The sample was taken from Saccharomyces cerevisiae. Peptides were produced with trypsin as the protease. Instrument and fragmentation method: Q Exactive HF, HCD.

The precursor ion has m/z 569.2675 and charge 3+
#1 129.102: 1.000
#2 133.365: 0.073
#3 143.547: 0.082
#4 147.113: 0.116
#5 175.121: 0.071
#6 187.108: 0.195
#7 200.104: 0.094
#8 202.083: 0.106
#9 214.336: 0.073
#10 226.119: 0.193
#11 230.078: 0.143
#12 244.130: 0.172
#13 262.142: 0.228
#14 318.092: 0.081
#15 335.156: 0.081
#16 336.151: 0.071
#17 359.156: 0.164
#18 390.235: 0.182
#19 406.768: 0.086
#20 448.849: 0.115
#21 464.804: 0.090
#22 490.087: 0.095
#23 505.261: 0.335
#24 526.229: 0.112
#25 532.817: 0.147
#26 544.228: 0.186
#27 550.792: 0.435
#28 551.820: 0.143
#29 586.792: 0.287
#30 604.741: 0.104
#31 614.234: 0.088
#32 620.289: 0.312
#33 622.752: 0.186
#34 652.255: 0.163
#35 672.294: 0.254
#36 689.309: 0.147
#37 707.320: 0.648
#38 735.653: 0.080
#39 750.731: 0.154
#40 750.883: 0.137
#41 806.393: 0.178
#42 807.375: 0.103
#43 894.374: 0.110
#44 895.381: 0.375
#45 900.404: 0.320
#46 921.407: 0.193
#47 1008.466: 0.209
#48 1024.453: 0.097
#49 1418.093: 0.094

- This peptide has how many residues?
  The peptide has 16 residues.

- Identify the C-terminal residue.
  That is lysine (K).

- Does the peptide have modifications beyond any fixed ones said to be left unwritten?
  Yes, the following: deamidation on N12.

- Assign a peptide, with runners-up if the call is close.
  GGDDKAQLDVSN[Deamidated]DKDK - 99%

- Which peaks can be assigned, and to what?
  129.10: y(1)-H2O | 147.11: y(1) | 187.11: y(3)-NH3^2 | 200.10: internal-AQ | 202.08: a(3) | 230.08: b(3) | 244.13: y(2)-H2O | 262.14: y(2) | 318.09: internal-SN[Deamidated]D | 359.16: internal-DDK | 390.24: y(3) | 505.26: y(4) | 526.23: b(6)-H2O | 544.23: b(6) | 620.29: y(5) | 672.29: b(7) | 689.31: y(6)-H2O | 707.32: y(6) | 806.39: y(7) | 900.40: b(9) | 921.41: y(8)

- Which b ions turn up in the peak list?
  b3, b6, b7 and b9.